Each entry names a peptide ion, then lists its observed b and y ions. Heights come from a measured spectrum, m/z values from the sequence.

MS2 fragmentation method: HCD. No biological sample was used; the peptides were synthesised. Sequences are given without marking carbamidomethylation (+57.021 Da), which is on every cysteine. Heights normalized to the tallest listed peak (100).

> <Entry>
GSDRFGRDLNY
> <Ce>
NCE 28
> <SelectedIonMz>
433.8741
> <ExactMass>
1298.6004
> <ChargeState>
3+
(559.77 : 100.0) b10(2+)
(446.21 : 27.7) b8(2+)
(182.08 : 20.2) y1
(502.75 : 14.9) b9(2+)
(578.28 : 4.3) y9(2+)
(145.06 : 3.2) b2
(416.19 : 2.1) b4
(388.69 : 1.1) b7(2+)

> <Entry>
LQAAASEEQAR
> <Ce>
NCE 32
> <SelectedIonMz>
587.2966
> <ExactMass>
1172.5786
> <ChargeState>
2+
(932.44 : 100.0) y9
(242.15 : 44.0) b2
(861.41 : 34.0) y8
(790.37 : 31.0) y7
(719.33 : 28.0) y6
(313.19 : 20.0) b3
(503.26 : 6.0) y4
(632.30 : 6.0) y5
(374.21 : 4.0) y3
(384.22 : 4.0) b4
(175.12 : 3.0) y1
(246.16 : 2.0) y2
(1060.50 : 2.0) y10

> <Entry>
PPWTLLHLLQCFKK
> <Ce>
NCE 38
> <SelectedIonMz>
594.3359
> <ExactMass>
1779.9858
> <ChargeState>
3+
(708.41 : 100.0) b6
(423.24 : 82.0) b7(2+)
(823.45 : 70.0) y6
(595.32 : 53.0) b5
(936.53 : 44.0) y7
(147.11 : 42.0) y1
(1073.59 : 38.0) y8
(582.31 : 35.0) y4
(845.47 : 33.0) b7
(479.78 : 32.0) b8(2+)
(275.21 : 28.0) y2
(710.37 : 28.0) y5
(537.30 : 24.0) y8(2+)
(700.91 : 23.0) y11(2+)
(793.95 : 23.0) y12(2+)
(482.24 : 19.0) b4
(600.35 : 18.0) b10(2+)
(422.28 : 17.0) y3
(842.47 : 15.0) y13(2+)
(536.32 : 14.0) b9(2+)
(381.19 : 11.0) b3
(1186.68 : 10.0) y9
(195.11 : 8.0) b2
(958.55 : 8.0) b8
(1071.64 : 8.0) b9
(1400.81 : 7.0) y11
(593.84 : 6.0) y9(2+)
(650.38 : 6.0) y10(2+)
(468.77 : 5.0) y7(2+)
(1299.76 : 5.0) y10
(1199.69 : 3.0) b10
(412.23 : 2.0) y6(2+)

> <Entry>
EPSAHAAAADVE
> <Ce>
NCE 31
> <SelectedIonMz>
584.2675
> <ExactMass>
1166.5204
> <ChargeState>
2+
(148.06 : 100.0) y1
(921.41 : 88.1) b10
(646.30 : 50.8) y7
(247.13 : 45.8) y2
(1020.47 : 18.6) b11
(504.23 : 16.9) y5
(806.38 : 11.9) b9
(664.30 : 10.2) b7
(735.34 : 10.2) b8
(593.27 : 8.5) b6
(461.21 : 6.8) b10(2+)
(522.23 : 5.1) b5
(362.16 : 1.7) y3
(433.19 : 1.7) y4

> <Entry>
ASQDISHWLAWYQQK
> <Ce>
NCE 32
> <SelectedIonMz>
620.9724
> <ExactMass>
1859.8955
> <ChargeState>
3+
(823.41 : 100.0) y6
(752.37 : 70.0) y5
(787.89 : 62.0) y12(2+)
(566.29 : 61.0) y4
(936.49 : 48.0) y7
(1122.57 : 41.0) y8
(159.08 : 31.0) b2
(895.44 : 29.0) y14(2+)
(630.32 : 27.0) y9(2+)
(673.84 : 24.0) y10(2+)
(275.17 : 22.0) y2
(730.38 : 19.0) y11(2+)
(403.23 : 16.0) y3
(147.11 : 15.0) y1
(851.92 : 15.0) y13(2+)
(925.42 : 13.0) b8
(287.14 : 12.0) b3
(1038.50 : 12.0) b9
(1109.54 : 11.0) b10
(1259.63 : 11.0) y9
(739.34 : 10.0) b7
(402.16 : 8.0) b4
(1346.66 : 7.0) y10
(376.69 : 5.0) y5(2+)
(561.79 : 2.0) y8(2+)
(1459.75 : 2.0) y11

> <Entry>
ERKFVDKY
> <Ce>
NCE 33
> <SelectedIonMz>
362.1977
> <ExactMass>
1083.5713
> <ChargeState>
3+
(414.25 : 100.0) b3
(182.08 : 66.3) y1
(310.18 : 65.0) y2
(425.20 : 57.5) y3
(775.41 : 56.2) b6
(286.15 : 41.3) b2
(561.31 : 41.3) b4
(452.26 : 30.0) b7(2+)
(660.38 : 26.2) b5
(524.27 : 25.0) y4
(388.21 : 17.5) b6(2+)
(281.16 : 16.2) b4(2+)
(330.70 : 8.8) b5(2+)
(478.27 : 7.5) y7(2+)

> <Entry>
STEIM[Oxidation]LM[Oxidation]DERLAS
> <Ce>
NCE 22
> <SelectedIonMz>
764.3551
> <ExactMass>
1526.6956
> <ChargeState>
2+
(711.83 : 100.0) b12(2+)
(676.32 : 63.0) b11(2+)
(619.77 : 40.0) b10(2+)
(1097.50 : 30.0) y9
(950.46 : 23.0) y8
(605.79 : 22.0) y10(2+)
(318.13 : 16.0) b3
(837.38 : 16.0) y7
(431.21 : 15.0) b4
(690.34 : 14.0) y6
(670.32 : 11.0) y11(2+)
(1210.58 : 11.0) y10
(575.31 : 9.0) y5
(578.25 : 9.0) b5
(446.27 : 8.0) y4
(691.33 : 8.0) b6
(838.37 : 7.0) b7
(953.40 : 6.0) b8
(1082.44 : 6.0) b9
(1238.54 : 6.0) b10
(189.09 : 5.0) b2
(549.25 : 5.0) y9(2+)
(177.09 : 3.0) y2

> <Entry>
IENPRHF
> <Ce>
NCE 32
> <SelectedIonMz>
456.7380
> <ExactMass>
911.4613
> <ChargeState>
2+
(670.34 : 100.0) y5
(799.38 : 89.0) y6
(556.30 : 71.0) y4
(243.13 : 44.0) b2
(303.15 : 13.0) y2
(335.67 : 11.0) y5(2+)
(400.20 : 11.0) y6(2+)
(166.09 : 9.0) y1
(357.18 : 9.0) b3
(747.39 : 9.0) b6

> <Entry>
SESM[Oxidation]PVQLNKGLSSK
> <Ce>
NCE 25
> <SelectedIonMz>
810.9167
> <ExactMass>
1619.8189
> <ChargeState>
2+
(1170.68 : 100.0) y11
(702.88 : 92.0) y13(2+)
(585.85 : 32.0) y11(2+)
(451.15 : 31.0) b4
(659.36 : 25.0) y12(2+)
(974.56 : 23.0) y9
(846.50 : 17.0) y8
(321.18 : 16.0) y3
(234.14 : 13.0) y2
(491.28 : 13.0) y5
(733.42 : 13.0) y7
(1300.66 : 12.0) b12
(647.27 : 11.0) b6
(304.11 : 9.0) b3
(1387.69 : 8.0) b13
(775.33 : 7.0) b7
(217.08 : 4.0) b2
(619.38 : 4.0) y6
(888.41 : 4.0) b8
(1073.63 : 4.0) y10
(147.11 : 2.0) y1

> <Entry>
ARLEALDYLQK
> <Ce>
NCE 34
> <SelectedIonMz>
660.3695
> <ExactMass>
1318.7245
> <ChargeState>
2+
(769.42 : 100.0) b7
(932.48 : 57.0) b8
(1045.57 : 37.0) b9
(1173.63 : 14.0) b10
(147.11 : 13.0) y1
(275.17 : 11.0) y2
(551.32 : 9.0) y4
(654.39 : 6.0) b6
(388.26 : 5.0) y3
(470.27 : 5.0) b4
(541.31 : 5.0) b5
(228.15 : 3.0) b2
(385.21 : 3.0) b7(2+)
(466.75 : 2.0) b8(2+)
(666.35 : 2.0) y5
(850.47 : 2.0) y7
(1092.59 : 2.0) y9
(327.70 : 1.0) b6(2+)
(979.51 : 1.0) y8

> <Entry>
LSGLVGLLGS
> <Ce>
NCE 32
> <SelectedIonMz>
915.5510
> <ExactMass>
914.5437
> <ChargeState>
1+
(527.32 : 100.0) b6
(640.40 : 82.0) b7
(258.14 : 62.0) b3
(371.23 : 52.0) b4
(470.30 : 21.0) b5
(753.49 : 19.0) b8
(276.16 : 17.0) y3
(545.33 : 12.0) y6
(201.12 : 6.0) b2

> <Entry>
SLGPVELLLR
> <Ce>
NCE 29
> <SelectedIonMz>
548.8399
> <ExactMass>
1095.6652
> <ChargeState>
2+
(896.56 : 100.0) y8
(420.27 : 91.0) y7(2+)
(448.78 : 84.0) y8(2+)
(643.41 : 52.0) y5
(201.12 : 39.0) b2
(514.37 : 27.0) y4
(839.53 : 24.0) y7
(742.48 : 23.0) y6
(401.29 : 18.0) y3
(258.14 : 12.0) b3
(288.20 : 11.0) y2
(175.12 : 9.0) y1
(505.32 : 5.0) y9(2+)
(355.20 : 3.0) b4
(371.74 : 2.0) y6(2+)
(454.27 : 2.0) b5